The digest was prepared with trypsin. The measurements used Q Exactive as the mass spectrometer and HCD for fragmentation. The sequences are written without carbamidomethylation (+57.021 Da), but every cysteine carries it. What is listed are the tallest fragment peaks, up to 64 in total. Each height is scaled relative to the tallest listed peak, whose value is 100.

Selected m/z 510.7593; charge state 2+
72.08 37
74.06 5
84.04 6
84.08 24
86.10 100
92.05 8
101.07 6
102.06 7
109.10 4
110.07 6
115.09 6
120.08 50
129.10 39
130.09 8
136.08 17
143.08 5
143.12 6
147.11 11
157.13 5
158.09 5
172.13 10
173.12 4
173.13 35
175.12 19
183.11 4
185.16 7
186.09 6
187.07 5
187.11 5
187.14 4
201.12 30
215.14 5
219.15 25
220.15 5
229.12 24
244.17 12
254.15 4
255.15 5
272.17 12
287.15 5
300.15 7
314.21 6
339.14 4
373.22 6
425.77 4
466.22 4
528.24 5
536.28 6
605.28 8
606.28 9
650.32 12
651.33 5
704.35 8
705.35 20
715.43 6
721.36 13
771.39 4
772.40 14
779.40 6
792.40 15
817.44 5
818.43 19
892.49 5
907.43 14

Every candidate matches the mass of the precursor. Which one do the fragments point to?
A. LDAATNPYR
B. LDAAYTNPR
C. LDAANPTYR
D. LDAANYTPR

Option D: LDAANYTPR.

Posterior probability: 0.99
Explained peaks: 175.12 is y1; 272.17 is y2; 373.22 is y3; 536.28 is y4; 650.32 is y5; 721.36 is y6; 792.40 is y7; 907.43 is y8; 229.12 is b2; 300.15 is b3; 158.09 is y1-NH3; 255.15 is y2-NH3; 201.12 is a2; 74.06 is imm(T); 86.10 is imm(L/I); 136.08 is imm(Y)